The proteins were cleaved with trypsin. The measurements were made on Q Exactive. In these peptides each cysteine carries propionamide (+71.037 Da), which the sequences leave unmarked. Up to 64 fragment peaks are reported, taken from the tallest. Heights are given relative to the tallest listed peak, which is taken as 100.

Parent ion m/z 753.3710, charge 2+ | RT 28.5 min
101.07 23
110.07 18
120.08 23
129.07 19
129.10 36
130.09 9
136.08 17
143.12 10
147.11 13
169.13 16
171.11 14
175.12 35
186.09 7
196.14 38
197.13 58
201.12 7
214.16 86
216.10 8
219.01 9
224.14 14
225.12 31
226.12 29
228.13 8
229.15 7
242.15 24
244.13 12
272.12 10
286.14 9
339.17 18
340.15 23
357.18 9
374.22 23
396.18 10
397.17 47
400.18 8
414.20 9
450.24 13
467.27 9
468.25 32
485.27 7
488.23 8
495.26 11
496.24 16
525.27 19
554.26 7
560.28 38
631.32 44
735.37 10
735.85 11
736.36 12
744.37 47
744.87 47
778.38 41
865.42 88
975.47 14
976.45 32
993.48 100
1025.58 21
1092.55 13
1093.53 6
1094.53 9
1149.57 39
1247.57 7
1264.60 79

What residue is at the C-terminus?
Arginine (R)

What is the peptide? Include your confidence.
QIDGVQSFAGEAQR
Assignment confidence: very strong

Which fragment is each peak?
101.07 a1, 120.08 imm. F, 129.07 internal-AG, 175.12 y1, 214.16 a2, 216.10 internal-QS, 224.14 b2-18, 225.12 b2-17, 228.13 internal-VQ, 242.15 b2, 272.12 internal-DGV, 339.17 b3-18, 340.15 b3-17, 357.18 b3, 374.22 y3, 397.17 b4-17, 400.18 internal-DGVQ, 414.20 b4, 495.26 b5-18, 496.24 b5-17, 560.28 y5, 631.32 y6, 744.37 parent-18^2, 744.87 parent-18^2 iso1, 778.38 y7, 865.42 y8, 975.47 y9-18, 976.45 y9-17, 993.48 y9, 1092.55 y10, 1149.57 y11, 1247.57 y12-17, 1264.60 y12

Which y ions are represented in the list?
y1, y3, y5, y6, y7, y8, y9, y10, y11 and y12.

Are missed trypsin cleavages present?
Zero.

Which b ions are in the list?
b2, b3 and b4.